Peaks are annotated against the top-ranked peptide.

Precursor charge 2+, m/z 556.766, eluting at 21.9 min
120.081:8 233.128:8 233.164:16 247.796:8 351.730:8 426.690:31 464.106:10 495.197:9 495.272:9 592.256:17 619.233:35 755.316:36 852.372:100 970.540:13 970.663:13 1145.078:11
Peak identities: y_5 592.256, y_6 755.316, y_7 852.372, y_7++ 426.690, a_2 233.164, int. PYEND 619.233, immonium F 120.081
Sequences that fit: {"IFPYENDSK": 0.90}
PTMs: none | Theoretical neutral mass: 1111.5186 Da | Intensity explained: 73% | Bond coverage: 3 of 8 | Order not fixed by the main ion series: I1-F2, E5-K9

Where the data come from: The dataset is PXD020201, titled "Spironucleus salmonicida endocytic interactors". Species: Spironucleus salmonicida. Sample details: extract: native anti-HA co-immunoprecipitation eluate. The enzyme used for digestion was trypsin. The measurements were made on Orbitrap Fusion Lumos.